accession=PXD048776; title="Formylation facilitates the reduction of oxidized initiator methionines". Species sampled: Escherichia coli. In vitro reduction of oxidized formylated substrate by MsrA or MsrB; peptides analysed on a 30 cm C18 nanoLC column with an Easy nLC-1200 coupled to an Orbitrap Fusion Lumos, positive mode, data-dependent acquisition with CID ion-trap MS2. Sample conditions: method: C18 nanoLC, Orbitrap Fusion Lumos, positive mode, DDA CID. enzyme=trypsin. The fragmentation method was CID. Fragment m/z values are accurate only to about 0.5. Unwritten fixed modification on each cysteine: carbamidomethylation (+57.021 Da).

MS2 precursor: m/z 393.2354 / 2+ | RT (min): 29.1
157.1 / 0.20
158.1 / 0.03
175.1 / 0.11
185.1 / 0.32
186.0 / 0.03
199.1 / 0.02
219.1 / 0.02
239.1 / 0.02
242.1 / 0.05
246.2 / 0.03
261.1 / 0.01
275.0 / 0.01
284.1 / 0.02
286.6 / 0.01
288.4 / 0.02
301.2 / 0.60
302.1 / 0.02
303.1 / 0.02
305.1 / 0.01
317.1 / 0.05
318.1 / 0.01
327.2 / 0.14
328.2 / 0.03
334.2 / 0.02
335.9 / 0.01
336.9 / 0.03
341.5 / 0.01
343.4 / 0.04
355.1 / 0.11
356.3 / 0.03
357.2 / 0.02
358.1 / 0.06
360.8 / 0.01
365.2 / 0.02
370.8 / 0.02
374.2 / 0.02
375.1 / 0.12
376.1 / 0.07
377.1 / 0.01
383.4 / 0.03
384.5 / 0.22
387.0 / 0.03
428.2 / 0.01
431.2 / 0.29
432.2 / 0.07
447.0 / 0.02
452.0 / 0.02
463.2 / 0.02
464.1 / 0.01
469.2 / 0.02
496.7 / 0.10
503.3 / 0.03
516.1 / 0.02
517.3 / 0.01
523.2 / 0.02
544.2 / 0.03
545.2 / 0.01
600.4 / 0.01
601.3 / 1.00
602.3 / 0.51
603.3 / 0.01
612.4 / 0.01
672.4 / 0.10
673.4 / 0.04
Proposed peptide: LAGLNAAR, probability 75%; else LAGINAAR, probability 20%
The I/L forms fit the peaks equally well.
Observed mass: 784.456 Da
Ion assignments (top candidate): a2 or y1-H2O at 157.1, y1 at 175.1, b2 at 185.1, b3 at 242.1, y2 at 246.2, y6(2+) at 301.2, y3 at 317.1, a4 at 327.2, y7(2+) at 336.9, b4 at 355.1, b4+i at 356.3, precursor-H2O(2+) at 384.5, y4 at 431.2, y4+i at 432.2, b5 at 469.2, y5 at 544.2, y5+i at 545.2, y6 at 601.3, y6+i at 602.3, y7 at 672.4, y7+i at 673.4